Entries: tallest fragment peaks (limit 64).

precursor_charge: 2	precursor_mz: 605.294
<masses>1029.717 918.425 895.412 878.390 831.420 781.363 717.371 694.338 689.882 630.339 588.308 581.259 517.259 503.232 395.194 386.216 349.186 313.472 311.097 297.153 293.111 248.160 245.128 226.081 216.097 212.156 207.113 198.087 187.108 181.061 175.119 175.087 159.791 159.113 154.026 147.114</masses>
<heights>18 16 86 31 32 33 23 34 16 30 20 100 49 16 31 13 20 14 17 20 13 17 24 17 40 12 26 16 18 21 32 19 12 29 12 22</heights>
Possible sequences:
1) VSQNSLGEM[Oxidation]TK (prob. 99%)
Modifications: oxidation on M9
Formula: C48H84N14O20S
From protein: Kinase D-interacting substrate of 220 kDa (KIDINS220, Q9ULH0)
Protein positions: 881-891
Organism: Homo sapiens
Matched peaks: [(147.114, "y1 +K"), (248.160, "y2 +T"), (395.194, "y3 +M[Oxidation]"), (581.259, "y5 +GE"), (694.338, "y6 +L"), (781.363, "y7 +S"), (895.412, "y8 +N"), (187.108, "b2 +VS"), (517.259, "y5-CH4SO"), (630.339, "y6-CH4SO"), (717.371, "y7-CH4SO"), (831.420, "y8-CH4SO"), (878.390, "y8-NH3"), (503.232, "y9-H2O^2+"), (297.153, "b3-H2O"), (159.113, "a2"), (198.087, "internal-SQ-H2O"), (216.097, "internal-SQ")]

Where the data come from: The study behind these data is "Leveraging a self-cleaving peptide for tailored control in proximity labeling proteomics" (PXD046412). Origin (species): Homo sapiens. The digestion used trypsin. The mass spectrometer used for acquisition was Q Exactive HF. Fragment m/z values are singly charged equivalents where a charge could be assigned, and as recorded otherwise.